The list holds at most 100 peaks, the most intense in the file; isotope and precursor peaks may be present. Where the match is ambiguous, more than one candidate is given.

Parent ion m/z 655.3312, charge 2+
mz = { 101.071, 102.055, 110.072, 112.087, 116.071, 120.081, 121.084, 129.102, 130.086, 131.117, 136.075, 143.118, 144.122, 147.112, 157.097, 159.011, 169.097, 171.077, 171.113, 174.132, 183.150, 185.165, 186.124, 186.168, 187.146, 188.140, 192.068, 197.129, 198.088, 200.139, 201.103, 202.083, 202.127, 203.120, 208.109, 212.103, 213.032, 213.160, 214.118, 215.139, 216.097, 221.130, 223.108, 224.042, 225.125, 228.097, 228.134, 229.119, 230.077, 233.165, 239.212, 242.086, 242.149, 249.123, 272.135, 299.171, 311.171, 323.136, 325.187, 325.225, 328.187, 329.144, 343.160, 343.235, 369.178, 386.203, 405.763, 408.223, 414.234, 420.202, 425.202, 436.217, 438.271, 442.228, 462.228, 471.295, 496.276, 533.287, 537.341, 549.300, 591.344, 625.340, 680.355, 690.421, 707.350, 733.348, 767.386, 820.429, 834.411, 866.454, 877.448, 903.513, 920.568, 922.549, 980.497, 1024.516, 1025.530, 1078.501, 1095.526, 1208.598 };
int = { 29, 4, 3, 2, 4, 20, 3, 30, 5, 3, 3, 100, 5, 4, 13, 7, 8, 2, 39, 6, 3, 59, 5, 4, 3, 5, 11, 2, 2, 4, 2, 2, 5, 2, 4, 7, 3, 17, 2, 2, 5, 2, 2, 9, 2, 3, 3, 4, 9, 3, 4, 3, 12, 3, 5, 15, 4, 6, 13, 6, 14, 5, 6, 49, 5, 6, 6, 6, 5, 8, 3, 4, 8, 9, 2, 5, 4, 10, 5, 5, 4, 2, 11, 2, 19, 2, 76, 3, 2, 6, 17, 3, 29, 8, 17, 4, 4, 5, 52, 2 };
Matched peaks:
129.102: a2
120.081: Imm-F
707.350: y7
877.448: y9
157.097: b2
1078.501: b11
102.055: Imm-E
1024.516: y10
820.429: y8
121.084: Imm-F M+1
112.087: Imm-R-NH3
Peptide matches:
1. GVEFGIGFEAAGR (0.90)
PTMs: none; Elemental formula: C59H88N16O18; Calculated monoisotopic mass: 1308.6463 Da; Backbone bonds with an ion: 6 of 12; Protein match: Chorismate synthase (aroC, P31104); Organism: Bacillus subtilis; Measured neutral mass: 1308.648 Da

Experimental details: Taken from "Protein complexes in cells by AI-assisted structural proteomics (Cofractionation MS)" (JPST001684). Organism(s): Bacillus subtilis subsp. subtilis str. 168. Conditions of this sample: strain: 168. Digestion enzyme: trypsin. The instrument used was Q Exactive.